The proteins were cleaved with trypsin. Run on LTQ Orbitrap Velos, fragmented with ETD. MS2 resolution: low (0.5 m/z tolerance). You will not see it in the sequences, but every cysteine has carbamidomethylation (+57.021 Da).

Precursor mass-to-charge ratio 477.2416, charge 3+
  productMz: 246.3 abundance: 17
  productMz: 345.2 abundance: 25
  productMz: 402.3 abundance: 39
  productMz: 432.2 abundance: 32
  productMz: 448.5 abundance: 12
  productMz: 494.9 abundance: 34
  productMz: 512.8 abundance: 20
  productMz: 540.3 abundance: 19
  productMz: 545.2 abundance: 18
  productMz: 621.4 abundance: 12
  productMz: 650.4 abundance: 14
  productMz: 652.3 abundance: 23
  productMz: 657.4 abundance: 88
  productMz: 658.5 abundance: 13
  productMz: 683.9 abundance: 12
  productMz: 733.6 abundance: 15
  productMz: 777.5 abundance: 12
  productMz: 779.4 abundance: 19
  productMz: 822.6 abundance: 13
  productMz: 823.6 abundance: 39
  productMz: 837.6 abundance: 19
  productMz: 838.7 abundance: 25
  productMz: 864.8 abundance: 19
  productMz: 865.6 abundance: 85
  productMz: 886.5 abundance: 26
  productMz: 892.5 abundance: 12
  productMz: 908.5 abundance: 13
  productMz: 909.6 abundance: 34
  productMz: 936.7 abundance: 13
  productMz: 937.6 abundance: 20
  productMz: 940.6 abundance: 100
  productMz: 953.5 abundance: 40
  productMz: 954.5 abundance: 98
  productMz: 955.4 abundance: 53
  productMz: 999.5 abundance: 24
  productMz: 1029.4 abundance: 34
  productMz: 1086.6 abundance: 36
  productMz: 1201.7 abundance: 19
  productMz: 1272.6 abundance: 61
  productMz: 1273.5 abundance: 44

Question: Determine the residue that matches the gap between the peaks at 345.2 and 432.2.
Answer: The gap equals 87.0 and corresponds to serine (S), which has a residue mass of 87.0.

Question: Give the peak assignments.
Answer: 345.2 [z(3) +DAR], 432.2 [z(4) +S], 545.2 [z(5) +L], 779.4 [z(7) +SM(ox)], 892.5 [z(8) +I], 1029.4 [z(9) +H], 621.4 [z(11)++ +LV], 402.3 [c(4)], 652.3 [c(6) +HI], 886.5 [c(8) +SM(ox)], 999.5 [c(9) +L], 1086.6 [c(10) +S], 1201.7 [c(11) +D], 1272.6 [c(12) +A]

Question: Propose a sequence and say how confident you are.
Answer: DGLVHISM(ox)LSDAR - 0.99

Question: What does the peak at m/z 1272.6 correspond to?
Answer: The peak at m/z 1272.6 is assigned to c(12), which represents the first 12 residues (DGLVHISMLSDA), charge 1+.

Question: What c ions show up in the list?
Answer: c4, c6, c8, c9, c10, c11 and c12.

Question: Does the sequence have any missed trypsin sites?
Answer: Count: 0.